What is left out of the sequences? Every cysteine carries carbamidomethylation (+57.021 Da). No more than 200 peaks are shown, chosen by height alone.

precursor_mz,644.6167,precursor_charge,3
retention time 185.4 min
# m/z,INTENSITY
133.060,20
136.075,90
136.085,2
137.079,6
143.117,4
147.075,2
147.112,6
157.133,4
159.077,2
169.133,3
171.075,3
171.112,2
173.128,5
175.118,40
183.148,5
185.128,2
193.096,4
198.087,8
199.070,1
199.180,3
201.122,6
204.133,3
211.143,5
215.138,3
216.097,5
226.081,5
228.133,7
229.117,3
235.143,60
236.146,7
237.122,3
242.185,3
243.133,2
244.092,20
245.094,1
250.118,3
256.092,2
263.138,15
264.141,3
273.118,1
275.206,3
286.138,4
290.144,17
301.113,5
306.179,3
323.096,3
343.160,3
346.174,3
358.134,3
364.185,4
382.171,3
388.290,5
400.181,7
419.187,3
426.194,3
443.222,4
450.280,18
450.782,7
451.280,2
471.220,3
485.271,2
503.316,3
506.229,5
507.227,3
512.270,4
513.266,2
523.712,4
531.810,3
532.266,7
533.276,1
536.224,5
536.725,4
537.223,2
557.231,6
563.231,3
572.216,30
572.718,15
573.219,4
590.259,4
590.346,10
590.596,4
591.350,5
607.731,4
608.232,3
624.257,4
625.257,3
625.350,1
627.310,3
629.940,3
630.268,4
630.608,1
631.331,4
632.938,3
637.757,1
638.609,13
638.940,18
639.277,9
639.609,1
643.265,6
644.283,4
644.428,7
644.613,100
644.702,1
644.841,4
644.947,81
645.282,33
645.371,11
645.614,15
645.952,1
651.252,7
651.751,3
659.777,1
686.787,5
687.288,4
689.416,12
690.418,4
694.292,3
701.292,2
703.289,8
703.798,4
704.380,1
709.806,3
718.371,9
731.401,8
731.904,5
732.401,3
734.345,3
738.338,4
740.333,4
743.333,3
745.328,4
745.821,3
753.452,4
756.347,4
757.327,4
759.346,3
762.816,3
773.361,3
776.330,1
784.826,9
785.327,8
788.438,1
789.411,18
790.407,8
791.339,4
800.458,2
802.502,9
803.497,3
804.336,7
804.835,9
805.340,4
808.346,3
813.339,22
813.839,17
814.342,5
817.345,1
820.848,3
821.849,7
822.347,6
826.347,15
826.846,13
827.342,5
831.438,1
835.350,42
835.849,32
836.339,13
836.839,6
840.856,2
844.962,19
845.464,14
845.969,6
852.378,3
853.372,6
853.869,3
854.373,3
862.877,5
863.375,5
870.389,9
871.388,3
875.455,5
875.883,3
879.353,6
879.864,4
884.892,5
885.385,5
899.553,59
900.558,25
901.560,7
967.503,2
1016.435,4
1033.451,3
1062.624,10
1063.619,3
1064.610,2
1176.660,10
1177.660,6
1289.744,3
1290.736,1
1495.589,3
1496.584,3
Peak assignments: 175.118: y1; 290.144: y2; 419.187: y3; 532.266: y4; 631.331: y5; 718.371: y6; 789.411: y7; 624.257: y11^2; 659.777: y12^2; 703.289: y13^2; 784.826: y14^2; 835.350: y15^2; 884.892: y16^2; 590.259: y16^3; 263.138: b2; 364.185: b3; 273.118: y2-NH3; 694.292: y13-H2O^2; 826.347: y15-H2O^2; 875.883: y16-H2O^2; 346.174: b3-H2O; 235.143: a2; 638.609: parent-H2O^3; 638.940: parent-NH3^3; 644.613: parent^3; 159.077: SA internal; 173.128: VT-CO internal; 201.122: VT internal; 215.138: LE-CO internal; 243.133: LE internal; 136.075: immonium Y; 137.079: immonium Y iso1; 236.146: a2 iso1; 264.141: b2 iso1; 590.596: y16^3 iso1; 639.277: parent-NH3^3 iso1; 639.609: parent-NH3^3 iso2; 644.947: parent^3 iso1; 645.282: parent^3 iso2; 645.614: parent^3 iso3; 785.327: y14^2 iso1; 790.407: y7 iso1; 826.846: y15-H2O^2 iso1; 827.342: y15-H2O^2 iso2; 835.849: y15^2 iso1
Proposed peptide: YVTYSAFTGDASVLEDR and a calcium ion in place of two protons (+37.947 Da), position not fixed by the fragments [high]

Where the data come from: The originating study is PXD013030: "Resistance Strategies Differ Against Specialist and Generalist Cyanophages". Experimental condition: organism: Synechococcus; treatment: cyanophage infection. Digested with trypsin. Run on Q Exactive, fragmented with HCD.